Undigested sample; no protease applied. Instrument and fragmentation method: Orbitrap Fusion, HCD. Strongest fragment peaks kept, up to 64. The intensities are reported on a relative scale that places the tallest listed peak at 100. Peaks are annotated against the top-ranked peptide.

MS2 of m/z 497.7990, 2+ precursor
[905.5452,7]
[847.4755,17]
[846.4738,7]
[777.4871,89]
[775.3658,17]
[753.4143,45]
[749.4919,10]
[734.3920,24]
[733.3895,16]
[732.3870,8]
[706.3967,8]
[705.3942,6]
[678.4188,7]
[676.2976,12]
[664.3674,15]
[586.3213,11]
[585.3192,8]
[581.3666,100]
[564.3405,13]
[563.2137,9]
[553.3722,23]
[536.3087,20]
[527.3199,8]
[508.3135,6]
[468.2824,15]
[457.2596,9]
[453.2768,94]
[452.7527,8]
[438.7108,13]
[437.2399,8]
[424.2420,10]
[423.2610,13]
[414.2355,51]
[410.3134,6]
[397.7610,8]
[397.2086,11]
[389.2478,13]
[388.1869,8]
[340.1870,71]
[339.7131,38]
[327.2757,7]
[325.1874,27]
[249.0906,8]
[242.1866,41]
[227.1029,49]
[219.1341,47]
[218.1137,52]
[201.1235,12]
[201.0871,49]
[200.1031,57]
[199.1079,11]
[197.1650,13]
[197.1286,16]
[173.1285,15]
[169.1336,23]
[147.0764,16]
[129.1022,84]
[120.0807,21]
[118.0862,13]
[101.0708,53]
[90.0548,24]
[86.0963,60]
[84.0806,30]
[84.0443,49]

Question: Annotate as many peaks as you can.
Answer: 90.0548: y1 +A, 218.1137: y2 +Q, 414.2355: y4 +PV, 527.3199: y5 +L, 753.4143: y7 +PE, 242.1866: b2 +KI, 468.2824: b4 +PE, 581.3666: b5 +L, 678.4188: b6 +P, 339.7131: b6²⁺, 777.4871: b7 +V, 389.2478: b7²⁺, 905.5452: b8 +Q, 453.2768: b8²⁺, 200.1031: y2-H2O, 201.0871: y2-NH3, 397.2086: y4-NH3, 564.3405: b5-NH3, 553.3722: a5, 749.4919: a7, 169.1336: int PV-CO, 197.1286: int PV, 199.1079: int PE-CO, 227.1029: int PE, 325.1874: int PVQ, 340.1870: int IPE, 437.2399: int PELP, 536.3087: int PELPV, 664.3674: int PELPVQ, 84.0443: imm E-H2O, 84.0806: imm K-NH3, 86.0963: imm L/I, 101.0708: imm Q

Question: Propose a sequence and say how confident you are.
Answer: KIPELPVQA - confident

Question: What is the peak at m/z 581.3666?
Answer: Peak at m/z 581.3666, assigned b5: the first 5 residues (KIPEL), charge 1+.

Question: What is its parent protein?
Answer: Transmembrane protein 39B (TMEM39B, Q9GZU3), residues 68 to 76.